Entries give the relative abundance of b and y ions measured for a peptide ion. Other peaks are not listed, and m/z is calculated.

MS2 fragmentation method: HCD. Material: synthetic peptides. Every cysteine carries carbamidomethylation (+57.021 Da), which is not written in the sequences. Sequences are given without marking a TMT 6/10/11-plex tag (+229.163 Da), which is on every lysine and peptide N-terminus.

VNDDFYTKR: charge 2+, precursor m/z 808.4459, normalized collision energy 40
175.119	68	y1
329.239	44	b1
398.748	2	y4 2+
443.282	22	b2
472.282	22	y5 2+
529.795	17	y6 2+
532.377	12	y2
558.308	61	b3
633.424	10	y3
644.330	3	y8 2+
673.335	91	b4
721.390	10	b8 2+
796.488	11	y4
820.404	24	b5
943.556	100	y5
983.467	18	b6
1058.583	51	y6
1084.515	8	b7
1173.610	8	y7
1287.653	29	y8

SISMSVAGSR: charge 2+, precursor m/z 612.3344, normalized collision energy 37
175.119	100	y1
262.151	8	y2
317.202	78	b1
319.172	11	y3
390.210	19	y4
430.286	32	b2
489.278	7	y5
517.318	61	b3
576.310	14	y6

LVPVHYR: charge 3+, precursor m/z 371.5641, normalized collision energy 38
175.119	30	y1
238.124	17	y3 2+
336.185	2	y5 2+
338.182	32	y2
343.254	84	b1
442.323	100	b2
475.241	35	y3
539.375	2	b3
574.310	8	y4
638.444	2	b4
671.362	5	y5

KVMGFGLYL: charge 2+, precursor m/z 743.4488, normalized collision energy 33
295.165	16	y2
437.783	5	b4 2+
511.317	12	b5 2+
539.828	57	b6 2+
587.428	5	b1
596.370	100	b7 2+
677.901	55	b8 2+
686.497	3	b2
817.537	3	b3
874.558	2	b4
1021.627	3	b5
1078.648	6	b6
1191.732	8	b7

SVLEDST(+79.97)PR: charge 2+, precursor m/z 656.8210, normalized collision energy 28
175.119	4	y1
272.172	100	y2
317.202	2	b1
416.271	3	b2
529.355	2	b3
540.218	8	y4
655.245	1	y5
658.397	4	b4
773.424	18	b5
860.456	1	b6
1041.470	1	b7

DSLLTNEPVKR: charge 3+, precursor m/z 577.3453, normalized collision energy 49
175.119	68	y1
266.692	2	y2 2+
316.226	3	y3 2+
345.197	65	b1
364.753	22	y4 2+
432.229	100	b2
532.377	2	y2
536.819	2	y7 2+
545.313	91	b3
593.361	1	y8 2+
658.397	34	b4
728.498	12	y4
759.445	8	b5
873.488	6	b6
971.584	3	y6
1002.531	3	b7
1072.631	3	y7
1185.715	1	y8

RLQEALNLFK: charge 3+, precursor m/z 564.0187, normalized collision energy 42
193.639	6	b1 2+
250.181	2	b2 2+
262.176	1	y2 2+
314.211	9	b3 2+
376.276	81	y1
378.732	66	b4 2+
386.271	8	b1
414.250	54	b5 2+
470.793	28	b6 2+
499.355	9	b2
523.344	100	y2
527.814	79	b7 2+
584.356	8	b8 2+
627.414	4	b3
636.428	29	y3
657.890	2	b9 2+
750.471	25	y4
756.457	20	b4
827.494	19	b5
863.555	4	y5
934.592	3	y6
940.578	9	b6
1054.621	20	b7
1167.705	3	b8
1314.773	1	b9

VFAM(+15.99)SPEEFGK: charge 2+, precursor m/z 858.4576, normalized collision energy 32
329.239	100	b1
376.276	25	y1
433.297	42	y2
468.255	4	y6 2+
476.307	60	b2
547.344	64	b3
580.366	43	y3
694.380	18	b4
709.408	24	y4
781.412	17	b5
838.451	6	y5
935.504	97	y6
1007.507	5	b7
1022.536	48	y7
1136.550	7	b8
1169.571	7	y8
1240.608	6	y9
1283.618	3	b9
1340.639	2	b10
1387.677	10	y10

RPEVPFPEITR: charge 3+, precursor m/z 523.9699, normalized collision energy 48
175.119	52	y1
193.639	8	b1 2+
242.166	6	b2 2+
276.167	9	y2
306.687	100	b3 2+
308.177	8	y5 2+
356.221	20	b4 2+
386.271	16	b1
389.251	26	y3
404.748	38	b5 2+
478.282	26	b6 2+
483.324	5	b2
518.293	16	y4
526.808	3	b7 2+
591.329	9	b8 2+
612.367	25	b3
615.346	47	y5
711.435	7	b4
762.414	8	y6
859.467	14	y7
955.556	4	b6
958.536	1	y8
1181.652	1	b8
1184.631	2	y10

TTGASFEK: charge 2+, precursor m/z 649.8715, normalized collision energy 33
331.218	63	b1
376.276	100	y1
432.266	29	b2
489.287	12	b3
505.318	11	y2
560.324	35	b4
647.356	40	b5
652.387	25	y3
739.419	48	y4
794.425	13	b6
810.456	10	y5
867.477	44	y6
923.467	56	b7
968.525	83	y7

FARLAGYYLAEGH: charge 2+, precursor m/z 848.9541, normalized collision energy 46
156.077	100	y1
213.098	38	y2
342.141	5	y3
377.239	16	b1
413.178	4	y4
423.263	4	b6 2+
448.276	10	b2
504.795	7	b7 2+
586.327	7	b8 2+
604.377	6	b3
642.869	3	b9 2+
845.519	5	b6
1008.583	4	b7
1171.646	3	b8
1284.730	1	b9

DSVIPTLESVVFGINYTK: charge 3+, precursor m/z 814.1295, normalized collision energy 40
345.197	5	b1
376.276	39	y1
432.229	9	b2
477.323	20	y2
531.298	29	b3
640.387	13	y3
644.382	100	b4
754.430	13	y4
842.482	23	b6
924.535	12	y6
955.566	4	b7
1071.604	7	y7
1170.672	3	y8
1171.641	4	b9